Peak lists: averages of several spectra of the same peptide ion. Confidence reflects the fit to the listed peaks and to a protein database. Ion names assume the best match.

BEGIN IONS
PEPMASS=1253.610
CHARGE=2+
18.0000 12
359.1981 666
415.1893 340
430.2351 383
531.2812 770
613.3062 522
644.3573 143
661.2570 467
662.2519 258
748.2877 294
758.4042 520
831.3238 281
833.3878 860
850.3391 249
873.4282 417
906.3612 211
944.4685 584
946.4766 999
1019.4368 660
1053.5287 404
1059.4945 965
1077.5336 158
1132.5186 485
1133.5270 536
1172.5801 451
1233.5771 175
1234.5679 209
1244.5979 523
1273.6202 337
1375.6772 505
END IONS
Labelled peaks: y3 at 359.1981; y4 at 430.2351; y5 at 531.2812; y6 at 644.3573; y8 at 758.4042; y9 at 873.4282; y10 at 944.4685; y11 at 1059.4945; y12 at 1172.5801; y13 at 1273.6202; b3 at 415.1893; b5 at 661.2570; b6 at 748.2877; b8 at 906.3612; b9 at 1019.4368; b10 at 1132.5186; b11 at 1233.5771; b7-H2O at 831.3238; precursor-H2O++ at 1244.5979; b5 13C at 662.2519; b10 13C at 1133.5270; b11 13C at 1234.5679
Best hit: IWDMDSTGLLTTIDADGGLTASPR (confidence 99%)
Mods: none
Elemental formula: C107H172N28O39S
Calculated monoisotopic mass: 2505.2057 Da
Intensity explained: 72%
Cleavages seen: 16 of 23
Order not fixed by the main ion series: I1-D3, M4-D5, T7-G8, S22-R24

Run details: Sample: Zea mays. Fragmentation mode: CID.